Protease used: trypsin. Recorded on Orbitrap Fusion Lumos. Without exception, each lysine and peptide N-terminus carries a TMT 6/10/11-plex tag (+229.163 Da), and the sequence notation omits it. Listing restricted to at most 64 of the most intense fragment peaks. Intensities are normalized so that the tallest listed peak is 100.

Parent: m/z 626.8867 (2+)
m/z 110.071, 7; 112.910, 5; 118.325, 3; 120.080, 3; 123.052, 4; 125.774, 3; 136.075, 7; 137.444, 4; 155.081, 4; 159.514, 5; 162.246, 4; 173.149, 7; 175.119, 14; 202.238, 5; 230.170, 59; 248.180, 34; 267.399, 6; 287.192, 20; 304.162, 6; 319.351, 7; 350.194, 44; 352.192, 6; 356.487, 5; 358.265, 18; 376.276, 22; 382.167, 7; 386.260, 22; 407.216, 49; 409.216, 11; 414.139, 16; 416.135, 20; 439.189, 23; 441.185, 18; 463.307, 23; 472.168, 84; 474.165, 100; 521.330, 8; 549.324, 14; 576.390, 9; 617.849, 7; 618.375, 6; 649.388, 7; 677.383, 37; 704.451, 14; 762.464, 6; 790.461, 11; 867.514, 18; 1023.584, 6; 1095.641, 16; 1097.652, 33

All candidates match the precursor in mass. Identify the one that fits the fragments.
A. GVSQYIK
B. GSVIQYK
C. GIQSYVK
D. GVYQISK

D.

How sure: near certain, 99%
Marked peaks: 376.28 [y1], 463.31 [y2], 576.39 [y3], 704.45 [y4], 867.51 [y5], 287.19 [b1], 386.26 [b2], 549.32 [b3], 677.38 [b4], 790.46 [b5], 358.27 [a2], 521.33 [a3], 649.39 [a4], 618.38 [precursor-NH3(2+)], 136.08 [Imm-Y], 230.17 [whole tag]